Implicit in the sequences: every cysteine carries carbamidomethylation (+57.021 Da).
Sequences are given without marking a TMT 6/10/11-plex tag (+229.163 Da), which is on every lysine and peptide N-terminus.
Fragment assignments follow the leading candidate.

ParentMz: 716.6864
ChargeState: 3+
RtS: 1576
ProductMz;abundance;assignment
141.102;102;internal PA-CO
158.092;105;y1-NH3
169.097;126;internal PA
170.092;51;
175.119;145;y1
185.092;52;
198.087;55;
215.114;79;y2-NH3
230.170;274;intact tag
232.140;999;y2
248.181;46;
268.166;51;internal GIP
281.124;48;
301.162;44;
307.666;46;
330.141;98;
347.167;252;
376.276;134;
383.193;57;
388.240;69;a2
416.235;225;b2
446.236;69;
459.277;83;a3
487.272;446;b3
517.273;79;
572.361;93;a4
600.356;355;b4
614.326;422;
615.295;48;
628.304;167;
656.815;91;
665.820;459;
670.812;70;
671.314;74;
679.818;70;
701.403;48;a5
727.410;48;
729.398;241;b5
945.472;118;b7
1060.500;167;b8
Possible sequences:
#1 GEAIETDDTM(ox)GGIPAVNGR [90%]
Modifications: oxidation on M10
Calculated mass: 2147.0368 Da
Error: +0.3 ppm
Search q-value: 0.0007
Source protein: Phosphatidylinositol 4-phosphate 5-kinase type-1 gamma (Pip5k1c, Q5I6B8)
Organism: Rattus norvegicus
Stretches of unproven order: G1-E2, T6-D7, T9-N17

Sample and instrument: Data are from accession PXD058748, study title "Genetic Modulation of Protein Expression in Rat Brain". Sampled organism(s): Rattus norvegicus. Enzyme: trypsin. Instrument used: Orbitrap Fusion. Fragmentation used: HCD.